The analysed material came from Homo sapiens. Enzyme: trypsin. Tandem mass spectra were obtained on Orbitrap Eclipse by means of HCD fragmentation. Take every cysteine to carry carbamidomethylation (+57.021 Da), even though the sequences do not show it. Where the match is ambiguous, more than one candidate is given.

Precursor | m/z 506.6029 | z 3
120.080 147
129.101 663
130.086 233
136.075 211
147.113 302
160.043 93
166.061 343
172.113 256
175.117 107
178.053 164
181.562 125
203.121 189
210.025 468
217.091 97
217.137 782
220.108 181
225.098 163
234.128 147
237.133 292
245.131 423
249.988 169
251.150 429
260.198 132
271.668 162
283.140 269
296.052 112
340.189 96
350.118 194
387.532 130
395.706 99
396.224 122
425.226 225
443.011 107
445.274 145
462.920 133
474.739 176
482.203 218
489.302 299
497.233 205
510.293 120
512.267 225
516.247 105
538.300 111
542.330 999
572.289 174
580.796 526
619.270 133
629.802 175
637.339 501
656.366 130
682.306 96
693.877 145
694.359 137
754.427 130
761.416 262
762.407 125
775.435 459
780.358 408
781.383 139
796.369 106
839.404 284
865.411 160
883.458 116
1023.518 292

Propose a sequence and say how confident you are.
1. MLLHSEQHPGQLK - near certain, 99%

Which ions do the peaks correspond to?
  147.113 y(1)
  260.198 y(2)
  445.274 y(4)
  542.330 y(5)
  271.668 y(5)++
  1023.518 y(9)
  512.267 y(9)++
  580.796 y(10)++
  387.532 y(10)+++
  637.339 y(11)++
  425.226 y(11)+++
  693.877 y(12)++
  462.920 y(12)+++
  245.131 b(2)
  839.404 b(7)
  629.802 b(11)++
  129.101 y(1)-H2O
  130.086 y(1)-NH3
  395.706 y(7)-NH3++
  217.137 a(2)
  283.140 internal PGQ
  396.224 internal PGQL